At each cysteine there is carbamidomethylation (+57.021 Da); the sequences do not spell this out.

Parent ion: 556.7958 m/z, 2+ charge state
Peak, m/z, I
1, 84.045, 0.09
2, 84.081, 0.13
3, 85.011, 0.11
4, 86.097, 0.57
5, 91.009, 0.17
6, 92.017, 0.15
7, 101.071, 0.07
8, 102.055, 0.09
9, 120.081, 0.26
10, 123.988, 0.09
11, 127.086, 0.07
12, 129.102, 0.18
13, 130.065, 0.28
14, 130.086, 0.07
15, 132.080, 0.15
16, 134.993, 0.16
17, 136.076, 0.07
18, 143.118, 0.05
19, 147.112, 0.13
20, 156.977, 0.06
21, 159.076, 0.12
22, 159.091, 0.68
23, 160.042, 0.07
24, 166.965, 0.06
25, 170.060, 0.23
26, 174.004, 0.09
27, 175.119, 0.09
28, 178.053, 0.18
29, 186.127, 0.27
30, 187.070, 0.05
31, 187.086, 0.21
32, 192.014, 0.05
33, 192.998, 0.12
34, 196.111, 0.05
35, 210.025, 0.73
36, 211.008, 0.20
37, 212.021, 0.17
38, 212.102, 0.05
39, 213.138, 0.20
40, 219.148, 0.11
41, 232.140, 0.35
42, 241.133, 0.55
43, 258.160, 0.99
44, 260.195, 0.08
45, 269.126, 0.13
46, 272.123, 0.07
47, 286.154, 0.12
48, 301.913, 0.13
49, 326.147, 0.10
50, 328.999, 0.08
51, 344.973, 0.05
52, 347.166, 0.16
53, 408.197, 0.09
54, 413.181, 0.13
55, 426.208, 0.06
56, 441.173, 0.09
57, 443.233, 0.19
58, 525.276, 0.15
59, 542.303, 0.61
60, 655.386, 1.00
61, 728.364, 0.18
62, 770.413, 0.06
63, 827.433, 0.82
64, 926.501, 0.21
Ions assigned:
542.30,y5
655.39,y6 +L
770.41,y7 +D
827.43,y8 +G
926.50,y9 +V
286.15,b2 +WV
525.28,y5-NH3
258.16,a2
272.12,internal VGD
86.10,imm L/I
159.09,imm W
Possible peptides:
1. WVGDLPNGRV, 0.99
Mods: none
Mass error: -0.4 ppm
Intensity explained: 40%
Bonds covered: 5 of 9
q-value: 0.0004
Source protein: Mucin-like protein 1 (MUCL1, Q96DR8)
Species: Homo sapiens
Observed mass: 1111.577 Da
Specificity: one end was not made by the enzyme
Residues whose order the peaks leave open: P6-V10

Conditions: Source organism: Homo sapiens. Sample details: material: eccrine sweat; clinical group: healthy. Digestion of the proteins employed trypsin. For these measurements the instrument was Q Exactive Plus. Fragments with a clear isotope pattern were recalculated as singly charged ions.